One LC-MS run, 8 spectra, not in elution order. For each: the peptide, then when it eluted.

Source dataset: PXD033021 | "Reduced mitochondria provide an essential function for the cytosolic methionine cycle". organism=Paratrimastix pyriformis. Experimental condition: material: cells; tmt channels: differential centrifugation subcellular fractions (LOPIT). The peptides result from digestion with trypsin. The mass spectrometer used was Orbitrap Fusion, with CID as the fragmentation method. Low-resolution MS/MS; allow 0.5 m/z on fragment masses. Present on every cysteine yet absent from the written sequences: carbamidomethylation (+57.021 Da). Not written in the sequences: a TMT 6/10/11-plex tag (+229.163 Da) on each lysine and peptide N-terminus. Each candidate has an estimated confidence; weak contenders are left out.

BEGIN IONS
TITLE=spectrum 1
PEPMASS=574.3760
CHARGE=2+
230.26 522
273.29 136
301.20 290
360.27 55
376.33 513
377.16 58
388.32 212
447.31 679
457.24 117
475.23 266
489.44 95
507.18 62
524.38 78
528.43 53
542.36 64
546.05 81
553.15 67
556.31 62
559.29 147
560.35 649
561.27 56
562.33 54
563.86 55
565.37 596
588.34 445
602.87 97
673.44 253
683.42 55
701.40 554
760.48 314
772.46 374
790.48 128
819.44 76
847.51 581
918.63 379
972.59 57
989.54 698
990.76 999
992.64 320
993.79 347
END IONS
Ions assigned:
a1: 273.29
b1: 301.20
a2: 360.27
y1: 376.33
y1 M+1: 377.16
b2: 388.32
y2: 447.31
b3-H2O: 457.24
b3: 475.23
y3-H2O: 542.36
y3: 560.35
y3 M+1: 561.27
precursor-H2O++: 565.37
b4: 588.34
y4: 673.44
b5-H2O: 683.42
b5: 701.40
y5: 760.48
b6: 772.46
y6: 847.51
Putative peptide: ASSLLAK (fairly high); or ASSLIAK (very low)
Eluted at 78.9 min

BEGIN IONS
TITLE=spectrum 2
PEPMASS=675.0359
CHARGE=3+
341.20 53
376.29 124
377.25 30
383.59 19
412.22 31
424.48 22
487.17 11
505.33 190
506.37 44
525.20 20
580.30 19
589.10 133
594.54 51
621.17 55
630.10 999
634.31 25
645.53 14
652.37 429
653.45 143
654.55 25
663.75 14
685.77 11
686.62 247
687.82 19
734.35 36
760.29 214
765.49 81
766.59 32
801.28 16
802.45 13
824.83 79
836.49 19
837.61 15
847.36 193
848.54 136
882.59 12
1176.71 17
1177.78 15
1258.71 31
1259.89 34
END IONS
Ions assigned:
y1: 376.29
b1: 377.25
y2: 505.33
y2 M+1: 506.37
y8++: 589.10
b8++: 594.54
b9++: 630.10
y3-H2O: 634.31
y3: 652.37
y3 M+1: 653.45
b10++: 686.62
b4: 734.35
b11++: 760.29
y4: 765.49
y5: 836.49
b5: 847.36
y8: 1176.71
y8 M+1: 1177.78
b9: 1258.71
Putative peptide: FDQNLPDQAIFEK (high)
Eluted at 124.8 min

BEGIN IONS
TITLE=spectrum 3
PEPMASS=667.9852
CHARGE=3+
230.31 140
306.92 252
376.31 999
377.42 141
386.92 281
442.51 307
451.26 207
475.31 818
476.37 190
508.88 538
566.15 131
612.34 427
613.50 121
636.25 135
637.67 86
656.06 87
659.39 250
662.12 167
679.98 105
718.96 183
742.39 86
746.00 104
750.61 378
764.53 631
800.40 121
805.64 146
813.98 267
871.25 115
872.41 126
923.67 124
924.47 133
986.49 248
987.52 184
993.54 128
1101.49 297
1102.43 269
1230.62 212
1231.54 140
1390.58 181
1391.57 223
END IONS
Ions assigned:
y3++: 306.92
y1: 376.31
y1 M+1: 377.42
y4++: 386.92
y5-H2O++: 442.51
y5++: 451.26
y2: 475.31
y2 M+1: 476.37
y6++: 508.88
y7++: 566.15
y3: 612.34
y3 M+1: 613.50
precursor-H2O+++: 662.12
b3: 742.39
b9++: 764.53
y10++: 805.64
b10++: 813.98
b5: 986.49
b5 M+1: 987.52
b6: 1101.49
b7: 1230.62
b7 M+1: 1231.54
b8: 1390.58
Putative peptide: YYWEDDECHVK (high)
Eluted at 80.4 min

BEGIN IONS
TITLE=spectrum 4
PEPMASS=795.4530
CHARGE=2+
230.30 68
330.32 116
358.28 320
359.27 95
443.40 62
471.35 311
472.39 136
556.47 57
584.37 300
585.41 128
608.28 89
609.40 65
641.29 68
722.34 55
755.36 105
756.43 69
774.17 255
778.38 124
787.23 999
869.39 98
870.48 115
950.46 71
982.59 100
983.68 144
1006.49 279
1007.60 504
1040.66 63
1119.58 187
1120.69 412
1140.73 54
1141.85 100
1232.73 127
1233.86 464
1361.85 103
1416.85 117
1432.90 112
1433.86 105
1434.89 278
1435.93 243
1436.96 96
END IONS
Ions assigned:
a1: 330.32
b1: 358.28
b1 M+1: 359.27
a2: 443.40
b2: 471.35
a3: 556.47
b3: 584.37
b3 M+1: 585.41
y5: 608.28
b4: 641.29
b5: 755.36
b6: 869.39
b7: 982.59
y9: 1006.49
y10: 1119.58
b9: 1140.73
y11: 1232.73
Putative peptide: QLLGNNLGTFQR (high)
Eluted at 97.9 min

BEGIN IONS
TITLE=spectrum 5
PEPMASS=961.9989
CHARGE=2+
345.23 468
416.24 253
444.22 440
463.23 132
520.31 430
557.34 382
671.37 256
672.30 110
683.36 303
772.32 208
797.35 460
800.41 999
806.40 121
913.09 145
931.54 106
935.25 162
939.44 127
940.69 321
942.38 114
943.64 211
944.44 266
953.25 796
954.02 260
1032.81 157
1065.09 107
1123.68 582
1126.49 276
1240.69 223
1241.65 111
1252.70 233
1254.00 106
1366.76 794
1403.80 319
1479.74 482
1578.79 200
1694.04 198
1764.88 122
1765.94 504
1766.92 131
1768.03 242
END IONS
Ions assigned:
b1: 345.23
a2: 416.24
b2: 444.22
y2: 463.23
y3: 520.31
b3: 557.34
b4: 671.37
b4 M+1: 672.30
y4: 683.36
a5: 772.32
y5: 797.35
b5: 800.41
y6-H2O: 942.38
precursor-H2O++: 953.25
y7: 1123.68
b7: 1126.49
b8: 1240.69
b8 M+1: 1241.65
y8: 1252.70
y9: 1366.76
b9: 1403.80
y10: 1479.74
y11: 1578.79
Putative peptide: DVINEYYNYGSK (high)
Eluted at 100.0 min

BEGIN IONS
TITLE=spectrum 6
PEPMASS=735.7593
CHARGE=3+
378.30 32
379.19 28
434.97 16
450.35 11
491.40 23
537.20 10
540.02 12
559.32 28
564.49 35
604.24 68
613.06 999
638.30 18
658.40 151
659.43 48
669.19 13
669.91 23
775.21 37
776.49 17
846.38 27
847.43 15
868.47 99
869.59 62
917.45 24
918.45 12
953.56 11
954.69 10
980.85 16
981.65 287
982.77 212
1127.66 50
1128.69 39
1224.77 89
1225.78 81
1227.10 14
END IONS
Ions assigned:
b5++: 378.30
b7++: 491.40
b3: 559.32
y10++: 564.49
y11++: 613.06
y5: 638.30
b4: 658.40
b4 M+1: 659.43
y7: 846.38
y7 M+1: 847.43
b6: 868.47
b6 M+1: 869.59
y8: 917.45
y8 M+1: 918.45
b7: 981.65
b7 M+1: 982.77
y10: 1127.66
y10 M+1: 1128.69
y11: 1224.77
y11 M+1: 1225.78
Putative peptide: ESIVPLLPPIAAHTYAQR (high)
Eluted at 119.4 min

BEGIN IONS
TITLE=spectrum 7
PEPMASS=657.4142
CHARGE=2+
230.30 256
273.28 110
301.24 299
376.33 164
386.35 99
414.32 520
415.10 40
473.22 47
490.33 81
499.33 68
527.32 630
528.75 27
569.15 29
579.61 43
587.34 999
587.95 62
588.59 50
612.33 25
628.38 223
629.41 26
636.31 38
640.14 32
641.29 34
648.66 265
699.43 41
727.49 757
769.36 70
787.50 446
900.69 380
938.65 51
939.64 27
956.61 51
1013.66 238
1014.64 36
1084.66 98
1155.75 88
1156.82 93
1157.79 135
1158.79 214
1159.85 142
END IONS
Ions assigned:
a1: 273.28
b1: 301.24
y1: 376.33
a2: 386.35
b2: 414.32
y2-NH3: 473.22
y2: 490.33
a3: 499.33
b3: 527.32
y3: 587.34
a4: 628.38
precursor-H2O++: 648.66
a5: 699.43
b5: 727.49
y5-H2O: 769.36
y5: 787.50
y6: 900.69
b7: 938.65
b7 M+1: 939.64
y7: 1013.66
y7 M+1: 1014.64
Putative peptide: ALLEAPNK (high)
Eluted at 83.9 min

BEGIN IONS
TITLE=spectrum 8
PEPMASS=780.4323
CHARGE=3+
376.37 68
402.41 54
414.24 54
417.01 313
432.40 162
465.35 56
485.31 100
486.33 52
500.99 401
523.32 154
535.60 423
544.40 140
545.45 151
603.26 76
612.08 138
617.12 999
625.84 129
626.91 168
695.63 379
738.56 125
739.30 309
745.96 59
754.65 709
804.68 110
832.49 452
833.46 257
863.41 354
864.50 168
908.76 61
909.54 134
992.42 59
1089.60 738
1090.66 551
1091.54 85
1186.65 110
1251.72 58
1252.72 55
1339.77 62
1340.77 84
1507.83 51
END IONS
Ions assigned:
y1: 376.37
b2: 414.24
b6++: 417.01
y5++: 432.40
b7++: 465.35
b3: 485.31
b8++: 500.99
y2: 523.32
b9++: 544.40
y7++: 545.45
b10-H2O++: 617.12
b10++: 625.84
y8++: 626.91
b5: 695.63
b12++: 739.30
y11++: 754.65
b6: 832.49
b6 M+1: 833.46
y5: 863.41
y5 M+1: 864.50
b15++: 908.76
y6: 992.42
y7: 1089.60
y7 M+1: 1090.66
y9: 1339.77
y11: 1507.83
Putative peptide: LAAPLHPASYPEPQDFK (high)
Eluted at 103.1 min